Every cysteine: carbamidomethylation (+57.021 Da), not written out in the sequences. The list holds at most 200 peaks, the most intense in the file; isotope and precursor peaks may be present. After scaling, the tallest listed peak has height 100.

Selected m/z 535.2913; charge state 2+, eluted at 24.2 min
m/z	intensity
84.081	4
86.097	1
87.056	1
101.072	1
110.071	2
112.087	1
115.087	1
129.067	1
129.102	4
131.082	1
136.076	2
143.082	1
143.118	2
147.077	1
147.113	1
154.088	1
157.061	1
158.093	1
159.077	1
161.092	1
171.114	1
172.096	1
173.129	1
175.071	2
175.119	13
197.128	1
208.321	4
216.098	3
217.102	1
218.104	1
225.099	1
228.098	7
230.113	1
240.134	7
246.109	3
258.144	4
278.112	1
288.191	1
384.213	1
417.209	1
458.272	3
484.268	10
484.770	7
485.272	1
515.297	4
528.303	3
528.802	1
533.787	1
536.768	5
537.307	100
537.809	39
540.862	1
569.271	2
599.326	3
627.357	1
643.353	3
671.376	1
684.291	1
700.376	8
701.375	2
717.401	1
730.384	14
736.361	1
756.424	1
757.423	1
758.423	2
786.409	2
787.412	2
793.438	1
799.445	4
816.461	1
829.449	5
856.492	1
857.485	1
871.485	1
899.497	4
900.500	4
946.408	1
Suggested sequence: VPSPRQETR (confidence 0.30); none of these (confidence 0.70)
Neutral mass: 1068.568 Da
Assignments: imm(Q) = 101.072; imm(R-NH3) = 112.087; y1-NH3 = 158.093; y1 = 175.119; b2 = 197.128; b5 = 537.307; y6 = 786.409; y6 isotope = 787.412

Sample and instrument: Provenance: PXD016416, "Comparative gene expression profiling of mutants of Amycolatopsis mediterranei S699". The sample was prepared from Amycolatopsis mediterranei S699. Sample conditions: material: cells. The digestion used trypsin. These spectra were measured on Q Exactive.